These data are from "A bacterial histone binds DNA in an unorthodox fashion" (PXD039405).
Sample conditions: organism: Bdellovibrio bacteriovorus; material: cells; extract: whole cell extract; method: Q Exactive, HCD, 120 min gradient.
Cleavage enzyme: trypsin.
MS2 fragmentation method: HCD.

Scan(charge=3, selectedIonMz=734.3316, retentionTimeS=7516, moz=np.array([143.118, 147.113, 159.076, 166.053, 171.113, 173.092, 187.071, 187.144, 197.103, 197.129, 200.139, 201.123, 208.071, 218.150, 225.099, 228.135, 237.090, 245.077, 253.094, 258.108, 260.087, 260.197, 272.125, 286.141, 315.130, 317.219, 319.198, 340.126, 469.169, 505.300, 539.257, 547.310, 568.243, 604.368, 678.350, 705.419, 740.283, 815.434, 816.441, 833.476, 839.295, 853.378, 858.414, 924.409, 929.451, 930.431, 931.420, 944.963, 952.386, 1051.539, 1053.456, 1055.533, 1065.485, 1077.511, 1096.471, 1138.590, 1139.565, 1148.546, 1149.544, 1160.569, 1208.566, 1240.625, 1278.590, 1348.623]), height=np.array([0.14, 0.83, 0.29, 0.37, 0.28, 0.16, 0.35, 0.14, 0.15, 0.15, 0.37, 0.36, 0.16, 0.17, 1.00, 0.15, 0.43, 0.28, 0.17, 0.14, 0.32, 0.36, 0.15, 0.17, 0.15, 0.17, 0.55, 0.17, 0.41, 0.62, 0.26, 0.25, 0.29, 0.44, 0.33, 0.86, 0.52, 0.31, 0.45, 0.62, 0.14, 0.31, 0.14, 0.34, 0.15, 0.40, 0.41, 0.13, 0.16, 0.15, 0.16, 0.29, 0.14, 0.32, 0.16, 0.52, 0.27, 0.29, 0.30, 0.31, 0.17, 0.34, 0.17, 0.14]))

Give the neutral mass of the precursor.
The calculation (m/z − 1.00728) × 3 returns 2199.973 Da.

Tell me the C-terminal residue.
K = lysine.

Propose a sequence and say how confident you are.
SHDEVGDLAEAFDHMTEGLK - near certain, 99%

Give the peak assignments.
147.11 y1, 197.10 a2, 225.10 b2, 260.20 y2, 272.13 int. VGD, 286.14 int. EVG, 317.22 y3, 340.13 b3, 469.17 b4, 539.26 y9++, 547.31 y5, 568.24 b5, 678.35 y6, 740.28 b7, 853.38 b8, 858.41 y16-NH3++, 924.41 b9, 930.43 y8, 1053.46 b10, 1077.51 y9, 1148.55 y10, 1149.54 y10 M+1, 1348.62 y12

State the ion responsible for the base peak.
m/z 225.099 represents b2, namely the first 2 residues (SH), charge 1+.

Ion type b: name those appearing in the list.
b2, b3, b4, b5, b7, b8, b9 and b10.

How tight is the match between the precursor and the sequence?
The mass error is -0.6 ppm, as the calculated m/z is 734.3320.

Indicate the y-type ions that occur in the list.
y1, y2, y3, y5, y6, y8, y9, y10 and y12.